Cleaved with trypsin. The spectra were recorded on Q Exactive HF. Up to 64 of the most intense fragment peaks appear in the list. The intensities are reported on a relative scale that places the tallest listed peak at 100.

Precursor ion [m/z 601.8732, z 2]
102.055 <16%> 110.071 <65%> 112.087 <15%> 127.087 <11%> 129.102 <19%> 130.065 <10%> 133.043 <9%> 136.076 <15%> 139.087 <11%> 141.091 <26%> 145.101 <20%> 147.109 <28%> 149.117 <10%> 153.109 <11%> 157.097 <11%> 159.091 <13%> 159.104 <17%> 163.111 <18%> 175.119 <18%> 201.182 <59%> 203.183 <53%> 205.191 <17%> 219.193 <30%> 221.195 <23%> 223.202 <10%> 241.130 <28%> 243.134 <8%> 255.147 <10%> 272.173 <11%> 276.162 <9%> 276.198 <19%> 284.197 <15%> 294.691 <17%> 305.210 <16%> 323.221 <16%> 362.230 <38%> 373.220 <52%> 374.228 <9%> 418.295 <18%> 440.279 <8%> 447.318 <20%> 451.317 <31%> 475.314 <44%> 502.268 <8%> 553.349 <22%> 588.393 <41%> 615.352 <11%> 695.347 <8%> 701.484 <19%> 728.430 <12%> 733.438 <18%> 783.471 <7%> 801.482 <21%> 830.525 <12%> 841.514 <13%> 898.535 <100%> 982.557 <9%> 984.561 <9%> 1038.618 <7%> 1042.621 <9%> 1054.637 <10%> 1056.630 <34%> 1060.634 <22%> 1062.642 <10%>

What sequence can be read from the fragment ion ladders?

The uncharged mass of the precursor at m/z 601.8732 (2+) is 1201.732 Da.

y ions in order from the C-terminus, measured from water plus a proton (19.018):
y2 272.173: +253.155 = a gap that fits P + R (order open)
y3 373.220: +101.047 = T
y4 502.268: +129.048 = E
y5 615.352: +113.084 = L/I
y6 728.430: +113.078 = L/I
y7 841.514: +113.084 = L/I
Gap from the last y ion to MH+: 361.23 = G with the terminal +304.21

The b-ion series, read from the N-terminus, with a start of 1.007 (one proton):
b1 362.230: +361.223 = G with the terminal +304.21
b2 475.314: +113.084 = L/I
b3 588.393: +113.079 = L/I
b4 701.484: +113.091 = L/I
b5 830.525: +129.041 = E
Final b -> MH+ less water: 354.20 = an open gap

These steps get as far as [+304.2054]-GLLLET[gap 253.155], leaving the gaps open. Leu and Ile weigh the same, so both are written L.

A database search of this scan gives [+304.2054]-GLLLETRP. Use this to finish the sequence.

- RP: calculated 253.154, observed 253.155
Whole peptide: calculated 1201.734 Da, measured 1201.732.

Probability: 99%
Marked peaks:
373.22	y3
475.31	b2
588.39	b3
362.23	b1
447.32	a2
701.48	b4
305.21	whole tag
102.06	imm. E
112.09	imm. R-NH3
841.51	y7
830.53	b5
728.43	y6
272.17	y2
615.35	y5
255.15	y2-NH3
502.27	y4